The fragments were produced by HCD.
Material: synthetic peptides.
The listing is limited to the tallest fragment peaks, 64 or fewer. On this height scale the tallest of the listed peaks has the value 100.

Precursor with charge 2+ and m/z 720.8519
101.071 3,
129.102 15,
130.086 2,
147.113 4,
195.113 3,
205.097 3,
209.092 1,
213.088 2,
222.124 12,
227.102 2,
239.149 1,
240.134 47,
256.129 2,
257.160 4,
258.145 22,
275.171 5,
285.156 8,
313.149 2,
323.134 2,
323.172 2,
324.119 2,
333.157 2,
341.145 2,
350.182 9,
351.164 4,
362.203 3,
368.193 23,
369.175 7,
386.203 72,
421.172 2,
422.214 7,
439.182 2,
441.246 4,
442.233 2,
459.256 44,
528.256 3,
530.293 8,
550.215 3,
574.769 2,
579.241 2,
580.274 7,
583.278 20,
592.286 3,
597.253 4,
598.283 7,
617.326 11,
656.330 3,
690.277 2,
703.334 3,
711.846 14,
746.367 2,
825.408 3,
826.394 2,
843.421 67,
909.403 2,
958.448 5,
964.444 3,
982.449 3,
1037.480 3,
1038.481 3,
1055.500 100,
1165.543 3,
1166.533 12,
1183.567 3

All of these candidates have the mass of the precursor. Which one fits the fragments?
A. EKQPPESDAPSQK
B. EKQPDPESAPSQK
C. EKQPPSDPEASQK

Answer: B

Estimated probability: 99%
Matched peaks: y1 147.113, y2 275.171, y3 362.203, y4 459.256, y5 530.293, y6 617.326, y7 746.367, y8 843.421, y8^2 422.214, y9 958.448, y10 1055.500, y10^2 528.256, y11 1183.567, y11^2 592.286, y12^2 656.330, b2 258.145, b3 386.203, b5 598.283, b9 982.449, b11 1166.533, y1-18 129.102, y1-17 130.086, y2-18 257.160, y4-18 441.246, y4-17 442.233, y8-18 825.408, y8-17 826.394, y10-17 1038.481, y11-18 1165.543, y11-18^2 583.278, b2-18 240.134, b3-18 368.193, b3-17 369.175, b5-18 580.274, b9-18 964.444, b11-18^2 574.769, precursor-18^2 711.846, internal-PE-18 209.092, internal-PD 213.088, internal-PE 227.102, internal-SAP 256.129, internal-PSQ 313.149, internal-QPD 341.145, internal-PDPE 439.182, internal-PDPESA 597.253, immonium Q 101.071